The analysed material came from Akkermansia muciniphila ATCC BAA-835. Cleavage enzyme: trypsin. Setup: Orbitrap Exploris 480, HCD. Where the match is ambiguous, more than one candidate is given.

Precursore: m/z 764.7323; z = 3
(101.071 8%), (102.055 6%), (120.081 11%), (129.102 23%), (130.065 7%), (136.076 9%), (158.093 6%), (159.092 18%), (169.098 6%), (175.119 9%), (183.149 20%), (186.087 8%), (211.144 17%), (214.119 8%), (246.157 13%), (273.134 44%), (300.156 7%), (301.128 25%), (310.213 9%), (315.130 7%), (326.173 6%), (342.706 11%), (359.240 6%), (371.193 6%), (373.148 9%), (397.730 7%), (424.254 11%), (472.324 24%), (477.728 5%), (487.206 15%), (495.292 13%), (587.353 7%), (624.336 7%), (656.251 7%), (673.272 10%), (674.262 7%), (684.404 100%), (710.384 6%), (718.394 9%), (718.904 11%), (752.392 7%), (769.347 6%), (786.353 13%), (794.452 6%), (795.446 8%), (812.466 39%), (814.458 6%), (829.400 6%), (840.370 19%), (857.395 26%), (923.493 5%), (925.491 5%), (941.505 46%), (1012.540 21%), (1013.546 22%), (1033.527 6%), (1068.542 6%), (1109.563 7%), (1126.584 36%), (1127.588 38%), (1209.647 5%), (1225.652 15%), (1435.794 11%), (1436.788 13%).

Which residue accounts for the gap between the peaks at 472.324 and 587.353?
It works out to 115.029, which fits aspartate (D) (residue mass 115.027).

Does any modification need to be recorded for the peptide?
Modifications to report: none.

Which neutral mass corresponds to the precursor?
2291.175 Da, which is the difference m/z − 1.00728 multiplied by 3.

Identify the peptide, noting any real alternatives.
NWWDALAPIVNAEQPDLIAR (confidence 0.99)

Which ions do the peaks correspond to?
101.071 imm. Q; 102.055 imm. E; 158.093 y1-NH3; 159.092 imm. W; 169.098 int AP; 175.119 y1; 183.149 int PI-CO; 186.087 int NA; 211.144 int PI; 214.119 int VN; 246.157 y2; 273.134 a2; 300.156 int DAL; 301.128 b2; 310.213 int PIV; 315.130 int NAE; 326.173 int PDL; 342.706 y6²⁺; 359.240 y3; 371.193 int DALA; 373.148 int WDA; 397.730 y7-H2O²⁺; 424.254 int PIVN; 472.324 y4; 487.206 b3; 495.292 int PIVNA; 587.353 y5; 624.336 int PIVNAE; 656.251 b5-NH3; 673.272 b5; 684.404 y6; 718.394 y13²⁺; 786.353 b6; 794.452 y7-H2O; 812.466 y7; 829.400 a7; 840.370 b7-NH3; 857.395 b7; 923.493 y8-H2O; 941.505 y8; 1012.540 y9; 1013.546 y9 iso1; 1109.563 y10-NH3; 1126.584 y10; 1127.588 y10 iso1; 1225.652 y11; 1435.794 y13; 1436.788 y13 iso1